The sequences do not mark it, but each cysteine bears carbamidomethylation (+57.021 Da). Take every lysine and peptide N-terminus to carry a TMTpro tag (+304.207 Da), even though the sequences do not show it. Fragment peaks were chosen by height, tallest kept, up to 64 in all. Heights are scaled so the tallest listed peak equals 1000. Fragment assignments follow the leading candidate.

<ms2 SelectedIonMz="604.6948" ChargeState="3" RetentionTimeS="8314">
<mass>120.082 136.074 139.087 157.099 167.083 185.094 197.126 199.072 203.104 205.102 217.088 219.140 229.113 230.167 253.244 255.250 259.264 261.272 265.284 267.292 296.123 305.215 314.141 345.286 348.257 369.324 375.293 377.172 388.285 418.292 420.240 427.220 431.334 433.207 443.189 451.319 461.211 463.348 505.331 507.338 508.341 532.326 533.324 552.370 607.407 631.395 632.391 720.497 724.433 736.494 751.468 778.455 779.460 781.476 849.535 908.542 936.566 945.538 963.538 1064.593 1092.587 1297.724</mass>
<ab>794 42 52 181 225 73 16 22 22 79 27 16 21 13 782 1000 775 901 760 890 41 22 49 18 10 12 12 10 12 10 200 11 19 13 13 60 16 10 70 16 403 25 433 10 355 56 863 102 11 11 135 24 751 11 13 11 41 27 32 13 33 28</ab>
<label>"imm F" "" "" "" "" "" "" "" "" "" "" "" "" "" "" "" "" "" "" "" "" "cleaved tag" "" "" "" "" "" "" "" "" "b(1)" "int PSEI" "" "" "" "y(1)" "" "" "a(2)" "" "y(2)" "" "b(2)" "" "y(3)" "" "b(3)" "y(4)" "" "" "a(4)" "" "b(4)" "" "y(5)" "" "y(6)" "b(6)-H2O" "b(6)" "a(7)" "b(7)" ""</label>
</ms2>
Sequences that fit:
  DLVFPSEIVGK - secure, 99%
Explained intensity: 41% | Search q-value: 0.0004 | Neutral mass: 1811.063 Da | Peptide ends: one end was not made by the enzyme | Order not fixed by the main ion series: none

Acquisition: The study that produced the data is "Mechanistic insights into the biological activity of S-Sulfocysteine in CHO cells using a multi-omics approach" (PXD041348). This one is from Cricetulus griseus. Experimental condition: run type: fraction series; strain: CHO-K1 GS; material: cells; extract: tryptic peptides, high pH reversed-phase fraction; fraction: fraction 3. The protease used was trypsin. Measured on timsTOF Pro.